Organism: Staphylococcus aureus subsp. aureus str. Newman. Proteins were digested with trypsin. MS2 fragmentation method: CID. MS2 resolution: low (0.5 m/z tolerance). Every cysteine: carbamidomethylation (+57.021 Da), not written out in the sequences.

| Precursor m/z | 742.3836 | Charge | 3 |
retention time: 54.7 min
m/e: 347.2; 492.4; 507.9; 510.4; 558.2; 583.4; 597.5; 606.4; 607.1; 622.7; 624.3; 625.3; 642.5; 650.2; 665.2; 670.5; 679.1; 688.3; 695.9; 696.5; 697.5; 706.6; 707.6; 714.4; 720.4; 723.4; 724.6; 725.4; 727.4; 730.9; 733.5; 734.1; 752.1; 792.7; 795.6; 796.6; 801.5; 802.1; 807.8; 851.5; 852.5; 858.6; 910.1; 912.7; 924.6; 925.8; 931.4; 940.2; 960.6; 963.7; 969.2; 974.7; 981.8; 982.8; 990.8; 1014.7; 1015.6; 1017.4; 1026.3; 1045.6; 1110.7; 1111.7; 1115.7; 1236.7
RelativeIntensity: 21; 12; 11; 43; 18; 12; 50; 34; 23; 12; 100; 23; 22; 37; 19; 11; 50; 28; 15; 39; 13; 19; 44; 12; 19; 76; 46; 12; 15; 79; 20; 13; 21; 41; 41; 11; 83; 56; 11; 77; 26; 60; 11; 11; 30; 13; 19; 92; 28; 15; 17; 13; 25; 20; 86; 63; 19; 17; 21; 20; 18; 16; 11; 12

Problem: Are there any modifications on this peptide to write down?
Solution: No reportable modification.

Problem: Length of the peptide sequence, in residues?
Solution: 19 residues.

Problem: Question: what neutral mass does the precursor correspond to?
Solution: First m/z − 1.00728, then × 3: 2224.129 Da.

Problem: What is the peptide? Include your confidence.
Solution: RVQQAIVEGETYQVNYTAR [99%]

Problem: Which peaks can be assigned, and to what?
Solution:
347.2,y3
507.9,y8(2+)
510.4,y4
583.4,b5
597.5,b11-H2O(2+)
606.4,b11(2+)
624.3,y5
625.3,y5 M+1
642.5,y11-H2O(2+)
679.1,b12-H2O(2+)
688.3,b12(2+)
696.5,b6
697.5,b6 M+1
723.4,y6
724.6,y6 M+1
752.1,b13(2+)
792.7,b14-H2O(2+)
795.6,b7
796.6,b7 M+1
801.5,b14(2+)
851.5,y7
852.5,y7 M+1
858.6,b15(2+)
912.7,y16-H2O(2+)
924.6,b8
925.8,b8 M+1
940.2,b16(2+)
981.8,b17-H2O(2+) or b9
990.8,b17(2+)
1014.7,y8
1015.6,y8 M+1
1026.3,b18(2+) or y18-H2O(2+)
1110.7,b10
1111.7,b10 M+1
1115.7,y9

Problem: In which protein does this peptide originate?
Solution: Anthranilate/para-aminobenzoate synthase component I (pabB, A0A0H3K7H3), residues 125 to 143.

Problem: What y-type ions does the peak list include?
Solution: y3, y4, y5, y6, y7, y8 and y9.

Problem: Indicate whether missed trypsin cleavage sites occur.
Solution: Cleavage was missed after R1, for a total of 1.